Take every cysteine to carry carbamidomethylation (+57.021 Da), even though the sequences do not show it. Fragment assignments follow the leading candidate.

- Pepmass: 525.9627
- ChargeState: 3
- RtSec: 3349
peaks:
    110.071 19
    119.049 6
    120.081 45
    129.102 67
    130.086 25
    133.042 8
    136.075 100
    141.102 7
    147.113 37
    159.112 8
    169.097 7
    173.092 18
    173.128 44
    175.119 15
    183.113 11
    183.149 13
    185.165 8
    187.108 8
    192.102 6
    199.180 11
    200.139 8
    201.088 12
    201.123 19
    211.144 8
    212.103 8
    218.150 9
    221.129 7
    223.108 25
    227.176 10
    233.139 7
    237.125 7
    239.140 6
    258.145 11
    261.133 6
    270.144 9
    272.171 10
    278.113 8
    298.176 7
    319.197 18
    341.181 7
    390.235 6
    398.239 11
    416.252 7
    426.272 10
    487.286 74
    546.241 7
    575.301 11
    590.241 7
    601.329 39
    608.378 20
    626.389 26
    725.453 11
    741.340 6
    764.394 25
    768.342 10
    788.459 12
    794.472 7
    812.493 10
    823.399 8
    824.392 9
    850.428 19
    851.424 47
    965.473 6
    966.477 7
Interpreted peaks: 136.075 [immonium Y] | 487.286 [y5] | 129.102 [y1-H2O] | 851.424 [y8] | 173.128 [a2] | 601.329 [y6] | 147.113 [y1] | 626.389 [b6] | 130.086 [y1-NH3] | 764.394 [y7] | 608.378 [b6-H2O] | 201.123 [b2] | 319.197 [y3] | 173.092 [int AT] | 183.149 [int PI-CO] | 183.113 [b2-H2O] | 725.453 [b7] | 398.239 [b8-NH3++] | 812.493 [b8] | 426.272 [b4] | 218.150 [y2] | 270.144 [int PAT] | 187.108 [y4-NH3++] | 200.139 [y2-H2O] | 211.144 [int PI] | 278.113 [int YN] | 212.103 [int NP] | 169.097 [int PA] | 794.472 [b8-H2O] | 141.102 [int PA-CO] | 298.176 [int PIS] | 341.181 [int PATA] | 390.235 [y4]
Possible identities:
  SLKPISVSYNPATAK, probability 99%
Elemental formula: C71H118N18O22
Calculated mass: 1574.8668 Da
Error: -0.3 ppm
Bonds covered: 11 of 14
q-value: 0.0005
Protein: Carbonic anhydrase 1 (CA1, P00915)
Residues: 44-58
Observed mass: 1574.866 Da
Specificity: one end was not made by the enzyme
Residues the ladder does not order: S1-L2, K3-P4, I5-S6

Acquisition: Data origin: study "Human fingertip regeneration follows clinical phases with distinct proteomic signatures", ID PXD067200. The sample was taken from Homo sapiens. Experimental condition: material: wound fluid; clinical group: fingertip amputation wound; treatment: silicone finger cap. The peptides come from proteins digested with trypsin. The peptides were measured on Q Exactive HF.